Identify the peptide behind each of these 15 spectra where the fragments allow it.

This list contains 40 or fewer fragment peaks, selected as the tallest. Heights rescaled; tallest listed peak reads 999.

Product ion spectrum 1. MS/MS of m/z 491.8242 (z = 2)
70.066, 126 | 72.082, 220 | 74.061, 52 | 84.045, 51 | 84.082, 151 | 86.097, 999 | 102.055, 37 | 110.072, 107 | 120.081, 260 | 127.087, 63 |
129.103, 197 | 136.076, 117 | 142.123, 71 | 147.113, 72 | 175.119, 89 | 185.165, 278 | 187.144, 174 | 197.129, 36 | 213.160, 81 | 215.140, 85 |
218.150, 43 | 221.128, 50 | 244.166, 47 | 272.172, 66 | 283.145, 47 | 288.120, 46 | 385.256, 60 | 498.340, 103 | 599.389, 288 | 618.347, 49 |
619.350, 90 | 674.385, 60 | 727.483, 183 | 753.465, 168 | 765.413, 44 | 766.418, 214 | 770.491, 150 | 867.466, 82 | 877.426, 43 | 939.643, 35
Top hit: LVK(+43.01)TLLPR (0.90)
Peak assignments: 175.119: y1 +R, 272.172: y2 +P, 385.256: y3 +L, 498.340: y4 +L, 599.389: y5 +T, 770.491: y6 +K(+43.01), 213.160: b2 +LV, 753.465: y6-NH3, 185.165: a2, 187.144: internal TL-CO, 197.129: internal TL-H2O, 215.140: internal TL, 70.066: imm. P, 72.082: imm. V, 74.061: imm. T, 86.097: imm. L/I

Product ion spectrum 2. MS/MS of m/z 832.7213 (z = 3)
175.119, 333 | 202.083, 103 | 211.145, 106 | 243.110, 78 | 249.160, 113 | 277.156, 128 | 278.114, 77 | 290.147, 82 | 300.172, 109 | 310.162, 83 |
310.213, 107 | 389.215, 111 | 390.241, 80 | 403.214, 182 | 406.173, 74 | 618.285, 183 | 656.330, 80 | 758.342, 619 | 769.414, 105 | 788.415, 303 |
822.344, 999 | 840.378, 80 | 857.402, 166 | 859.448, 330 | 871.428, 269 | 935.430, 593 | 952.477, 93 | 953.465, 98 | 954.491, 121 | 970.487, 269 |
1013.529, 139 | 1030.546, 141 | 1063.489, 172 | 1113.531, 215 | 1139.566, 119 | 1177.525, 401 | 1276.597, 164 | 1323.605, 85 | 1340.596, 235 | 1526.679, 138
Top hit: SNN(+0.98)GSSPLVLWYNQLGM(+15.99)NDVDR (0.85)
Peak assignments: 175.119: y1 +R, 290.147: y2 +D, 389.215: y3 +V, 618.285: y5 +ND, 822.344: y7 +GM(+15.99), 935.430: y8 +L, 1063.489: y9 +Q, 1177.525: y10 +N, 1340.596: y11 +Y, 1526.679: y12 +W, 202.083: b2 +SN, 857.402: b9, 970.487: b10 +L, 758.342: y7-CH4SO, 871.428: y8-CH4SO, 1113.531: y10-CH4SO, 1276.597: y11-CH4SO, 840.378: b9-NH3, 952.477: b10-H2O, 953.465: b10-NH3, 211.145: internal PL, 243.110: internal NQ, 278.114: internal YN, 300.172: internal LW, 310.213: internal PLV, 406.173: internal YNQ

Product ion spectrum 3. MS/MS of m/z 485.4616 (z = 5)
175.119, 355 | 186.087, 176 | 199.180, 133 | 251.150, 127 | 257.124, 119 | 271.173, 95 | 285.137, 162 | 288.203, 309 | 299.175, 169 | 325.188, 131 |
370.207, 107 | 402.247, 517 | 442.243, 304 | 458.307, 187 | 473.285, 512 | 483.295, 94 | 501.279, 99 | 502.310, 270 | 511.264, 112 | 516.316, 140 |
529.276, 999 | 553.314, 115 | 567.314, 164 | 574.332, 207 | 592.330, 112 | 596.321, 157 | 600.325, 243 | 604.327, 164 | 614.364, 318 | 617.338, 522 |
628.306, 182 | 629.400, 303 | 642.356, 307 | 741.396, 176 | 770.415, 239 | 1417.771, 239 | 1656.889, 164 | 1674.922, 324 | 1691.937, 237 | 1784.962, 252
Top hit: GRLDSIQLLHFHLGSQM(+15.99)ANIR picked at isotope +1 (0.95)
Peak assignments: 175.119: y1 +R, 288.203: y2 +I, 402.247: y3 +N, 473.285: y4 +A, 442.243: b4, 529.276: b5 +S, 642.356: b6 +I, 770.415: b7 +Q, 1417.771: b12, 1674.922: b15 +LGS, 271.173: y2-NH3, 511.264: b5-H2O, 1656.889: b15-H2O, 1784.962: b16-H2O, 501.279: a5, 614.364: a6, 186.087: internal AN, 251.150: internal LH, 285.137: internal HF

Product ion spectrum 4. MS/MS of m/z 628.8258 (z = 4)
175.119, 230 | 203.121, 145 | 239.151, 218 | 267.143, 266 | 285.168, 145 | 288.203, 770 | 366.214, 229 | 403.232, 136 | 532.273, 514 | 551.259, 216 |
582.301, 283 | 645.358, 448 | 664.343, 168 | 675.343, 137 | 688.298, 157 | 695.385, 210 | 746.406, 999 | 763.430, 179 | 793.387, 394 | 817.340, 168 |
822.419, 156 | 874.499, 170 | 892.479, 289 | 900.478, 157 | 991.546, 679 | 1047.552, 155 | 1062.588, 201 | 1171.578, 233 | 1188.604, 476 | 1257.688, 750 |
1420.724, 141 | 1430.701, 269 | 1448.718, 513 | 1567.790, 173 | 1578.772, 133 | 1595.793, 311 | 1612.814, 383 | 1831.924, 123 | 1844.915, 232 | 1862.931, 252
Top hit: QRPAEIKDYSPYFK(+43.01)TIEDLR (0.85)
Peak assignments: 175.119: y1 +R, 288.203: y2 +L, 403.232: y3 +D, 532.273: y4 +E, 645.358: y5 +I, 746.406: y6 +T, 285.168: b2 +QR, 582.301: b5 +PAE, 695.385: b6 +I, 1188.604: b10, 1448.718: b12 +PY, 1595.793: b13 +F, 900.478: y7-NH3, 1047.552: y8-NH3, 1171.578: b10-NH3, 1430.701: b12-H2O, 1578.772: b13-NH3, 1420.724: a12, 1567.790: a13

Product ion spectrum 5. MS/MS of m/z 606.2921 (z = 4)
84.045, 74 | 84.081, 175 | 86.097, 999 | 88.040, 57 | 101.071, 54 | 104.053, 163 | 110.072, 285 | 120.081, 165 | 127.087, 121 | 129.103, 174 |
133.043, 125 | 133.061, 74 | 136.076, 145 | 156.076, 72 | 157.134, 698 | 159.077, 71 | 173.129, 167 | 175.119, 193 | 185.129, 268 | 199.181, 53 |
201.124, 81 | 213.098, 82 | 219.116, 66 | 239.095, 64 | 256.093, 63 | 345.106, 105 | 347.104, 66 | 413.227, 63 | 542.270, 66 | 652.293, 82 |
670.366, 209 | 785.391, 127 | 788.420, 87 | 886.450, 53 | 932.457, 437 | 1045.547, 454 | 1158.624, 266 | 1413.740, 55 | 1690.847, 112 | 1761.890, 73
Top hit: no reliable match

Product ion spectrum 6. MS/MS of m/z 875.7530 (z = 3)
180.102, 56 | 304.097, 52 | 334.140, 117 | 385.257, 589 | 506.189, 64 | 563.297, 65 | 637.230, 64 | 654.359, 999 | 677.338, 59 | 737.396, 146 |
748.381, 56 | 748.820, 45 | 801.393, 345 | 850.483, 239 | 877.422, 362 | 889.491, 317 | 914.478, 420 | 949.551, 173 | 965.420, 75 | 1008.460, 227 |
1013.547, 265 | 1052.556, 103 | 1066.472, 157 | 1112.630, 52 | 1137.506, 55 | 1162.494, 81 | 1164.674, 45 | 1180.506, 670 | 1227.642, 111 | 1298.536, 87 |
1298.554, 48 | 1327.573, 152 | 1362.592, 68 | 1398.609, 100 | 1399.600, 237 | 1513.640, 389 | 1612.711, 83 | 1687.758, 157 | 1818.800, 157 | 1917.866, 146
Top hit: (+43.01)-ATPHINAEMGDFADVVLM(+15.99)PGDPLR (0.55)
Peak assignments: 385.257: y3 +PLR, 654.359: y6 +PGD, 801.393: y7 +M(+15.99), 914.478: y8 +L, 1013.547: y9 +V, 1227.642: y11 +DV, 563.297: b5, 677.338: b6 +N, 748.381: b7 +A, 877.422: b8 +E, 1008.460: b9 +M, 1180.506: b11 +GD, 1327.573: b12 +F, 1398.609: b13 +A, 1513.640: b14 +D, 1612.711: b15 +V, 737.396: y7-CH4SO, 850.483: y8-CH4SO, 949.551: y9-CH4SO, 1162.494: b11-H2O, 304.097: internal MGD, 334.140: internal DFA

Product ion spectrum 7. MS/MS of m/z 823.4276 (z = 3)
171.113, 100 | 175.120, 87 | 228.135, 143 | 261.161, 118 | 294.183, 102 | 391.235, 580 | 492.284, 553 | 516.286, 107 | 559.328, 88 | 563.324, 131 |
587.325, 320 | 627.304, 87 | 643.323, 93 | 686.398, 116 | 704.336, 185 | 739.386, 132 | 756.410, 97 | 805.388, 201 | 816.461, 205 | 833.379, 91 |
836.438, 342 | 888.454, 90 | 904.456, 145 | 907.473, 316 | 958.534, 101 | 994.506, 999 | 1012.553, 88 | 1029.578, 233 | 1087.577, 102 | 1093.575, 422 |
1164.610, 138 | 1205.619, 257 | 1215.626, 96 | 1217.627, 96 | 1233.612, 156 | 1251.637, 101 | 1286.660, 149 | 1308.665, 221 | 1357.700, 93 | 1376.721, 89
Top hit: AVGPYVVTK(+43.01)AMGSAVSAC(+57.02)LATPFK (0.90)
Peak assignments: 294.183: y2 +FK, 391.235: y3 +P, 492.284: y4 +T, 563.324: y5 +A, 836.438: y7 +C(+57.02)L, 907.473: y8 +A, 994.506: y9 +S, 1093.575: y10 +V, 1164.610: y11 +A, 1251.637: y12 +S, 1308.665: y13 +G, 171.113: b2 +AV, 228.135: b3 +G, 587.325: b6 +PYV, 686.398: b7 +V, 958.534: b9 +TK(+43.01), 1029.578: b10 +A, 1217.627: b12 +MG, 1012.553: b10-NH3, 1286.660: b13-H2O, 1357.700: b14-H2O, 559.328: a6

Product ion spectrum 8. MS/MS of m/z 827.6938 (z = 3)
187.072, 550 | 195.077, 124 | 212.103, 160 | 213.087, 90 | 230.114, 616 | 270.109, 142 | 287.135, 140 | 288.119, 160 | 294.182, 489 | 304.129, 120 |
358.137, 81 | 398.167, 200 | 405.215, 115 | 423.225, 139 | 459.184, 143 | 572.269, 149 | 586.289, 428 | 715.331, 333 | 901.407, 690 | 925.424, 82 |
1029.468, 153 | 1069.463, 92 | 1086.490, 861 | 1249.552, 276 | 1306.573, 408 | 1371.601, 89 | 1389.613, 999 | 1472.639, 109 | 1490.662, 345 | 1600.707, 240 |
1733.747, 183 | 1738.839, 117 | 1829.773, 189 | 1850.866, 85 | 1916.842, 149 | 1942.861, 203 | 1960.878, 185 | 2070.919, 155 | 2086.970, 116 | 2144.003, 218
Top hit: unidentified

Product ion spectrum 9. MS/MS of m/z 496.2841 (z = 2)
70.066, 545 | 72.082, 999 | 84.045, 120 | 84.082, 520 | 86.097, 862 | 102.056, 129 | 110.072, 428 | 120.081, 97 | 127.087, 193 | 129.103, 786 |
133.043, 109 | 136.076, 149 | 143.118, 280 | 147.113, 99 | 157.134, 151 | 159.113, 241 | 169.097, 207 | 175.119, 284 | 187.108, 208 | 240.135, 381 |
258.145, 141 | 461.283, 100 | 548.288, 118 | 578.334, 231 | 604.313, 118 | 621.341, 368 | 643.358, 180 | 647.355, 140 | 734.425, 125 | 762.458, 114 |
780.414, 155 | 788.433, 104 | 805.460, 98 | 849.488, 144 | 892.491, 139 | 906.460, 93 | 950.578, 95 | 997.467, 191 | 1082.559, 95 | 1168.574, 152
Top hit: VSAITAMK(+43.01)K (0.85)
Peak assignments: 147.113: y1 +K, 621.341: y5, 734.425: y6 +I, 805.460: y7 +A, 892.491: y8 +S, 187.108: b2 +VS, 258.145: b3 +A, 129.103: y1-H2O, 604.313: y5-NH3, 788.433: y7-NH3, 169.097: b2-H2O, 240.135: b3-H2O, 159.113: a2, 72.082: imm. V, 84.082: imm. K-NH3, 86.097: imm. L/I

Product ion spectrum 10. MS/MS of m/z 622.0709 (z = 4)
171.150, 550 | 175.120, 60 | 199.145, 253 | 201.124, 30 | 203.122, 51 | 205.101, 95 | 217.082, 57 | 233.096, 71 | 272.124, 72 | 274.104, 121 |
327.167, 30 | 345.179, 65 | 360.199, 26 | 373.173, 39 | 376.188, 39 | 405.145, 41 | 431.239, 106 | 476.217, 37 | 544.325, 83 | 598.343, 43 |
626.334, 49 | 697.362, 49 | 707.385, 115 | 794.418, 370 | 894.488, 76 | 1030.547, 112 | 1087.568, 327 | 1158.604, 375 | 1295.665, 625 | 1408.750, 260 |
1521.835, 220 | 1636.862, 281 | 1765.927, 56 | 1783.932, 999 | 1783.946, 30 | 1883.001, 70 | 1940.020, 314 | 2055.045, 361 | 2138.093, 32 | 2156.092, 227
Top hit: VVMTN(+0.98)GVFDILHAGHVSYLANAR (0.95)
Peak assignments: 175.120: y1 +R, 360.199: y3 +NA, 544.325: y5 +LA, 707.385: y6 +Y, 794.418: y7 +S, 1030.547: y9 +HV, 1087.568: y10 +G, 1158.604: y11 +A, 1295.665: y12 +H, 1408.750: y13 +L, 1521.835: y14 +I, 1636.862: y15 +D, 1783.932: y16 +F, 1883.001: y17 +V, 1940.020: y18 +G, 2156.092: y20 +TN(+0.98), 199.145: b2 +VV, 431.239: b4 +MT, 2055.045: b19, 1765.927: y16-H2O, 2138.093: y20-H2O, 171.150: a2, 205.101: internal MT-CO, 217.082: internal TN(+0.98), 233.096: internal MT, 272.124: internal N(+0.98)GV, 274.104: internal TN(+0.98)G, 373.173: internal TN(+0.98)GV, 376.188: internal FDI, 405.145: internal MTN(+0.98)G

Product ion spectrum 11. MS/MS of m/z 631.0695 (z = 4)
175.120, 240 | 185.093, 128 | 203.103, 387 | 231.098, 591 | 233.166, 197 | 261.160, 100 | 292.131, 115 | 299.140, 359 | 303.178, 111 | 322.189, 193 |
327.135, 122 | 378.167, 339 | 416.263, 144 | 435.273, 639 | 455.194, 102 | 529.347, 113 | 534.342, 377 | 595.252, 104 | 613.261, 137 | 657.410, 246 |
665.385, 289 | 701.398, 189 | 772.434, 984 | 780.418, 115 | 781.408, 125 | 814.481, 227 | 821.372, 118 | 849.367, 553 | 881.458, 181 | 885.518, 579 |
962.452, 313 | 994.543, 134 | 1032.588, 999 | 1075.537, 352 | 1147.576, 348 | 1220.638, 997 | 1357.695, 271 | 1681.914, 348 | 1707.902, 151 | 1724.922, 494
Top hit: YYQGTPSPVK(+43.01)HPELTDMVIFR (0.85)
Peak assignments: 175.120: y1 +R, 322.189: y2 +F, 435.273: y3 +I, 534.342: y4 +V, 665.385: y5 +M, 780.418: y6 +D, 881.458: y7 +T, 994.543: y8 +L, 1220.638: y10 +PE, 1357.695: y11 +H, 1724.922: y14 +PVK(+43.01), 327.135: b2 +YY, 455.194: b3 +Q, 613.261: b5 +GT, 1707.902: y14-NH3, 595.252: b5-H2O, 299.140: a2

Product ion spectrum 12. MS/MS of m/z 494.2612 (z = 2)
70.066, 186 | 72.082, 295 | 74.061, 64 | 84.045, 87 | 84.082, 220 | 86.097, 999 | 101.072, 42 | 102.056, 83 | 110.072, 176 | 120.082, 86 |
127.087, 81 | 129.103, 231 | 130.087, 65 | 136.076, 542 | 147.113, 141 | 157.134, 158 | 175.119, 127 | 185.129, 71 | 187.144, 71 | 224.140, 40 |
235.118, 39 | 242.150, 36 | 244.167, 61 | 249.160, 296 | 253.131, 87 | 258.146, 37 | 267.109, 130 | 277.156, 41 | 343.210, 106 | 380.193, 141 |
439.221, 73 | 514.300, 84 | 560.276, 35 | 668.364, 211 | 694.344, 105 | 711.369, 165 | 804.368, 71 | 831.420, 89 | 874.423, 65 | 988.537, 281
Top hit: LYTK(+43.01)YEK (0.70)
Peak assignments: 147.113: y1 +K, 439.221: y3 +YE, 711.369: y5 +TK(+43.01), 277.156: b2 +LY, 129.103: y1-H2O, 130.087: y1-NH3, 258.146: y2-H2O, 249.160: a2, 74.061: imm. T, 84.045: imm. E-H2O, 84.082: imm. K-NH3, 86.097: imm. L/I, 102.056: imm. E, 136.076: imm. Y

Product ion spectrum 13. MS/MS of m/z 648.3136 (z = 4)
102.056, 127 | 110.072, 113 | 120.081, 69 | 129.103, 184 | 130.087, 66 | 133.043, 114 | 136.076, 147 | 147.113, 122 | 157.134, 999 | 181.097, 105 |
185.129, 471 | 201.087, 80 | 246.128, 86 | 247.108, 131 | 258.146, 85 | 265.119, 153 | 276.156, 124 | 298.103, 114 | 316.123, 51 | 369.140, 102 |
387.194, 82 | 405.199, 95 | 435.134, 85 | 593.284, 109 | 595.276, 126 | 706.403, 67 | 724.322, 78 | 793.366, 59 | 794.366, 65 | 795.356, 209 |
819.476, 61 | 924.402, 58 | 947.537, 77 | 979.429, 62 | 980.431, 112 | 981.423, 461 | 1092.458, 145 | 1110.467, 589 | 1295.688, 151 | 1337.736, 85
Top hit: EYC(+57.02)IKPM(+57.02)NC(+57.02)PGHVQIFNQGLK (0.15); EYC(+57.02)IK(+57.02)PMNC(+57.02)PGHVQIFNQGLK (0.15)
These differ only in where the modification sits.
Peak assignments (first sequence): 147.113: y1 +K, 819.476: y7, 947.537: y8 +Q, 1337.736: y12, 129.103: y1-H2O, 130.087: y1-NH3, 435.134: b3-H2O, 102.056: a1, 265.119: a2, 110.072: imm. H, 120.081: imm. F, 133.043: imm. C(cam), 136.076: imm. Y

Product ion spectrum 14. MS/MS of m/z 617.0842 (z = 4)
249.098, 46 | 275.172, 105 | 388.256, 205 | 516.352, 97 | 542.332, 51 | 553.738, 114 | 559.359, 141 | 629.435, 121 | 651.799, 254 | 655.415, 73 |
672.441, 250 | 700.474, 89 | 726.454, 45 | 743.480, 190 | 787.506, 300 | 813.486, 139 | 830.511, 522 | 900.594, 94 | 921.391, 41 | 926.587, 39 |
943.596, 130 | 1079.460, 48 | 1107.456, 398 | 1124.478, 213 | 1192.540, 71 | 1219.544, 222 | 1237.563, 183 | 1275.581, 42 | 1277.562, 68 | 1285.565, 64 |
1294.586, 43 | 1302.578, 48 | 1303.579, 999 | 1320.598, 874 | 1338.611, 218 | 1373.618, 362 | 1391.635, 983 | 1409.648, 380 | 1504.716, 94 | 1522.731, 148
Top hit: QHEFSHATGELTALLSAIK(+43.01)LGAK (0.90)
Peak assignments: 275.172: y3 +GAK, 388.256: y4 +L, 559.359: y5 +K(+43.01), 672.441: y6 +I, 743.480: y7 +A, 830.511: y8 +S, 943.596: y9 +L, 1124.478: b10, 1237.563: b11 +L, 1338.611: b12 +T, 1409.648: b13 +A, 1522.731: b14 +L, 542.332: y5-NH3, 655.415: y6-NH3, 726.454: y7-NH3, 813.486: y8-NH3, 249.098: b2-NH3, 921.391: b8-NH3, 1107.456: b10-NH3, 553.738: b10-H2O++, 1219.544: b11-H2O, 1320.598: b12-H2O, 1391.635: b13-H2O, 1504.716: b14-H2O

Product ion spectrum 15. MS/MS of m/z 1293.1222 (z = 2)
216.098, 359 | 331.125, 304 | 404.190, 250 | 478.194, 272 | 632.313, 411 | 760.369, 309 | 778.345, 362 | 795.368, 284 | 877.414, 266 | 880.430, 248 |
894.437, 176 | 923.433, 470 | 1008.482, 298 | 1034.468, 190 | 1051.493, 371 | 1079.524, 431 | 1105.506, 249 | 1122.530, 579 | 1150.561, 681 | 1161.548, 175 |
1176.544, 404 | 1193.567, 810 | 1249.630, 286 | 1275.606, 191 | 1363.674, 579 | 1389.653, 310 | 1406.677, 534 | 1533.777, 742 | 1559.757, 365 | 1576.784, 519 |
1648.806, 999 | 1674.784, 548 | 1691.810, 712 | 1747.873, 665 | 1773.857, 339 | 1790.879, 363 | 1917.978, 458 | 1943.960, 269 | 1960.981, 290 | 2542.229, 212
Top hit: NTDFFGLVDGLNVAAQYQGK(+43.01)NDR (0.90)
Peak assignments: 404.190: y3 +NDR, 632.313: y5 +GK(+43.01), 760.369: y6 +Q, 923.433: y7 +Y, 1051.493: y8 +Q, 1122.530: y9 +A, 1193.567: y10 +A, 1406.677: y12 +NV, 1576.784: y14 +GL, 1691.810: y15 +D, 1790.879: y16 +V, 1960.981: y18 +GL, 216.098: b2 +NT, 331.125: b3 +D, 478.194: b4 +F, 795.368: b7 +FGL, 894.437: b8 +V, 1034.468: y8-NH3, 1105.506: y9-NH3, 1176.544: y10-NH3, 1389.653: y12-NH3, 1559.757: y14-NH3, 1674.784: y15-NH3, 1773.857: y16-NH3, 1943.960: y18-NH3, 778.345: b7-NH3, 877.414: b8-NH3, 1161.548: b11-H2O, 1275.606: b12-H2O

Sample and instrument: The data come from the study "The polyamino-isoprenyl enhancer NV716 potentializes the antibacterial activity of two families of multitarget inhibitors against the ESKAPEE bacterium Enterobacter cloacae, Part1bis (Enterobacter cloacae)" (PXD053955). Sample source (organism): Enterobacter cloacae. Cleavage enzyme: trypsin. The peptides were measured on Q Exactive Plus. Where isotope peaks gave a fragment's charge, it was converted to its singly charged m/z.